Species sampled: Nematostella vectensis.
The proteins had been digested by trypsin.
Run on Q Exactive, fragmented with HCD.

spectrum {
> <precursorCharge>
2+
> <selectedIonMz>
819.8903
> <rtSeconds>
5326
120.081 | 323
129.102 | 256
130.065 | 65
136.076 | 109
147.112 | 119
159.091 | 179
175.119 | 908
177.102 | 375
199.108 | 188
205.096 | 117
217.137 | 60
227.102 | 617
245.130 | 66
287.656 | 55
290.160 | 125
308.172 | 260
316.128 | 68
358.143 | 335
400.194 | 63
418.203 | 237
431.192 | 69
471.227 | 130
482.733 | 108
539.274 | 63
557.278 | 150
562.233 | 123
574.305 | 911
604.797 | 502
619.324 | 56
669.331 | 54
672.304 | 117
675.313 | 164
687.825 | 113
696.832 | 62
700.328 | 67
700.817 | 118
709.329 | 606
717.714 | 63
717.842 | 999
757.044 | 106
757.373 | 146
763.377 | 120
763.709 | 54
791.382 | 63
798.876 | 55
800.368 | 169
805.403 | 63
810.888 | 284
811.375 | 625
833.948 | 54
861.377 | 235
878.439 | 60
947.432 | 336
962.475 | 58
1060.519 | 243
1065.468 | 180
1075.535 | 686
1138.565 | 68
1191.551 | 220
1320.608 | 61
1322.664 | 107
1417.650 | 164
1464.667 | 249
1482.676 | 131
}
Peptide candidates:
1. GFPEMLFQDRNER: confident
Elemental formula: C71H107N21O22S
Calculated monoisotopic mass: 1637.7620 Da
Share of listed intensity explained: 72%
Backbone bonds with an ion: 8 of 12
Protein match: Lysozyme (NEMVEDRAFT_v1g242983, A7S5E7)
Organism: Nematostella vectensis
Neutral mass: 1637.766 Da
Order taken from the database: P3-E4, F7-D9, N11-E12
Assigned peaks:
imm. F	120.081
y(1)	175.119
a(2)	177.102
int. PE-28	199.108
b(2)	205.096
int. PE	227.102
int. FP	245.130
int. PEM	358.143
y(3)-18	400.194
y(3)	418.203
b(4)	431.192
int. PEML	471.227
y(7)(2+)	482.733
y(8)(2+)	539.274
y(4)-17	557.278
b(5)	562.233
y(4)	574.305
y(9)(2+)	604.797
y(5)-17	672.304
b(6)	675.313
y(11)-17(2+)	709.329
y(11)(2+)	717.842
y(12)(2+)	791.382
y(6)-17	800.368
precursor-18(2+)	810.888
precursor-17(2+)	811.375
y(7)-17	947.432
y(8)-17	1060.519
b(9)	1065.468
y(9)-17	1191.551
y(10)-17	1320.608
y(11)-17	1417.650
b(12)	1464.667